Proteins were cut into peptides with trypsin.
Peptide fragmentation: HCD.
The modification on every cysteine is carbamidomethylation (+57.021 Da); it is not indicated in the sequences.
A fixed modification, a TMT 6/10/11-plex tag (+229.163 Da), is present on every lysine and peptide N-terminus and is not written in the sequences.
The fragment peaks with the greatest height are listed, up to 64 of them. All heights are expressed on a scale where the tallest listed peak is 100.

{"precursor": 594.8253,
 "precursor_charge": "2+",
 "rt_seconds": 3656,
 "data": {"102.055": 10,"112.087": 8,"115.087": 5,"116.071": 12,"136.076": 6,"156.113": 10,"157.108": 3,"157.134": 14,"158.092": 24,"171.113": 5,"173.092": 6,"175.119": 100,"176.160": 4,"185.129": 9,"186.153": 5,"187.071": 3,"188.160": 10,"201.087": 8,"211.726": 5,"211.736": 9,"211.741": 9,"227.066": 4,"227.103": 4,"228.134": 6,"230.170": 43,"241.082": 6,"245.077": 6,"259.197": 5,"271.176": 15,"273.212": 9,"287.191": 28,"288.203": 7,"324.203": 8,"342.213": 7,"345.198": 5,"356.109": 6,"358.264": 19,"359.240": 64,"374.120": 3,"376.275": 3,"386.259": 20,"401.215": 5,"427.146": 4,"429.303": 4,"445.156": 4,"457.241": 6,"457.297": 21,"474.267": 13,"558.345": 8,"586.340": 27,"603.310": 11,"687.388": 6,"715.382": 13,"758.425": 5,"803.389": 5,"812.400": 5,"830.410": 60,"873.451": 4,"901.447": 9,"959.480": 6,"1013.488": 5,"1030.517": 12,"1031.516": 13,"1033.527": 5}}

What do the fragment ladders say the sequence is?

The precursor ion at m/z 594.8253 carries charge 2+, so its neutral mass is 1187.636 Da.

The y series goes from the C-terminus, and its starting value is water plus a proton (19.018):
y1 175.119: +156.101 = R
y2 288.203: +113.084 = L/I
y3 359.240: +71.037 = A
y4 474.267: +115.027 = D
y5 603.310: +129.043 = E
y7 803.389: +200.079 = a gap (could be A + E, in either order)
Interval from the last y ion to the full peptide (MH+): 385.25 = a gap (could be R, or G + V, after taking off the terminal +229.16, in either order)

Take a proton (1.007) as the start and read the b series from the N-terminus:
b1 287.191: +286.184 = G with the terminal +229.16
b2 386.259: +99.068 = V
b3 457.297: +71.038 = A
b4 586.340: +129.043 = E
b5 715.382: +129.042 = E
b6 830.410: +115.028 = D
b7 901.447: +71.037 = A
Gap between the last b ion and the whole peptide (MH+, less water): 269.19 = a gap (could be L/I + R, in either order)

Match = GVAEEDALR, mass (calc.) = 1187.635 Da. The ladders do not distinguish L from I.

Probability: 99%
Marked peaks: y1 (175.119), y2 (288.203), y3 (359.240), y4 (474.267), y5 (603.310), y7 (803.389), b1 (287.191), b2 (386.259), b3 (457.297), b4 (586.340), b5 (715.382), b6 (830.410), b7 (901.447), y1-H2O (157.108), y1-NH3 (158.092), y2-NH3 (271.176), y3-NH3 (342.213), y4-NH3 (457.241), b6-H2O (812.400), a1 (259.197), a2 (358.264), a3 (429.303), a4 (558.345), a5 (687.388), a7 (873.451), AL-CO internal (157.134), VA internal (171.113), AE-CO internal (173.092), AL internal (185.129), DA internal (187.071), AE internal (201.087), ED-H2O internal (227.066), ED internal (245.077), EED-H2O internal (356.109), EED internal (374.120), AEED internal (445.156), immonium E (102.055), immonium R-NH3 (112.087), intact tag (230.170)